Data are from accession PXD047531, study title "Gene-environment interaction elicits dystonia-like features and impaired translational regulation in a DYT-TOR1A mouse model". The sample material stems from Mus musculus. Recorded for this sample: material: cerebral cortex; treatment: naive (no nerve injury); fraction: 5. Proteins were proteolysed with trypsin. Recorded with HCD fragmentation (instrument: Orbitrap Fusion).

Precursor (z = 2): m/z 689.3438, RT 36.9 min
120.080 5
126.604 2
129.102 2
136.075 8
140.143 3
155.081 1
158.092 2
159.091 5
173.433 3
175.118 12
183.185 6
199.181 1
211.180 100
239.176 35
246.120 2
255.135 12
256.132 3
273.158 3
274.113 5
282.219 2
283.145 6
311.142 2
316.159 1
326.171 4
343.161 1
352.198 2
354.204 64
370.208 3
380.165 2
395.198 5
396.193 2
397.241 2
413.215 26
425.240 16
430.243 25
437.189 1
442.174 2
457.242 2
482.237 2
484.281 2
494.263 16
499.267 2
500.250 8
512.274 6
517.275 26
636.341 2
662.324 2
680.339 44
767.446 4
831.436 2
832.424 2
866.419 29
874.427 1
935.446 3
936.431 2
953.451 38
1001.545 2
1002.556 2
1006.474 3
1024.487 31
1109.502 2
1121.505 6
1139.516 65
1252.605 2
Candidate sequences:
  (+26)-VLDASWYSPGTR	fairly high
PTMs: an acetaldehyde adduct on the N-terminus | Calculated mass: 1376.6725 Da | Precursor mass error: +0.4 ppm | Share of listed intensity explained: 86% | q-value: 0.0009 | Protein: Thiosulfate sulfurtransferase (Tst, P52196) | Species: Mus musculus | Observed mass: 1376.673 Da | Order not shown by the fragments: P9-T11
Peaks accounted for: 175.118 = y1 | 430.243 = y4 | 517.275 = y5 | 680.339 = y6 | 866.419 = y7 | 953.451 = y8 | 1024.487 = y9 | 1139.516 = y10 | 1252.605 = y11 | 239.176 = b2 | 354.204 = b3 | 425.240 = b4 | 512.274 = b5 | 158.092 = y1-NH3 | 316.159 = y3-NH3 | 413.215 = y4-NH3 | 499.267 = y5-H2O | 500.250 = y5-NH3 | 662.324 = y6-H2O | 935.446 = y8-H2O | 936.431 = y8-NH3 | 1006.474 = y9-H2O | 1121.505 = y10-H2O | 494.263 = b5-H2O | 211.180 = a2 | 484.281 = a5 | 155.081 = internal-PG | 256.132 = internal-PGT | 343.161 = internal-SPGT | 136.075 = immonium Y | 159.091 = immonium W